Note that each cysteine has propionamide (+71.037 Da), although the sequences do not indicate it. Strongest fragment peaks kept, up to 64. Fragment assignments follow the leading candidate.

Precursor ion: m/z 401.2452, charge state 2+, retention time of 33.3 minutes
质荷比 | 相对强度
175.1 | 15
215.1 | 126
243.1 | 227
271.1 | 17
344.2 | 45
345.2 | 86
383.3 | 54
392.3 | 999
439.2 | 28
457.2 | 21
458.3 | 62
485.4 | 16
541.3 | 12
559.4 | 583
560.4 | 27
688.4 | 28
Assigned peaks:
392.3 precursor-H2O²⁺
559.4 y5
243.1 b2
215.1 a2
345.2 y3
458.3 y4
344.2 b3
688.4 y6
439.2 b4-H2O
560.4 y5 M+1
457.2 b4
175.1 y1
541.3 y5-H2O
Match: LETLGLR
Posterior probability: 99%
Formula: C35H64N10O11
Theoretical neutral mass: 800.4756 Da
Precursor error: +0.3 ppm
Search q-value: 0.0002

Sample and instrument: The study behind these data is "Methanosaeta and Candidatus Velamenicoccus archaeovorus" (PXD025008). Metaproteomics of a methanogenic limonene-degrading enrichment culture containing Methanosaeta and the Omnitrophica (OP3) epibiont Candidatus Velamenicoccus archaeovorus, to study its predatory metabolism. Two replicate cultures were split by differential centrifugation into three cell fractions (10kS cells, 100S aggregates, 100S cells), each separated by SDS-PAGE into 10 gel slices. Experimental condition: run type: fraction series; organism: Methanosaeta and Candidatus Velamenicoccus archaeovorus (enrichment culture); material: cells; medium: methanogenic medium with limonene as carbon source; extract: 10 000 S pellet (10kS cells); fraction: gel slice 04. The enzyme used for digestion was trypsin. Acquisition: CID on LTQ Orbitrap Velos. Fragment masses are of low resolution, good to about 0.5 m/z.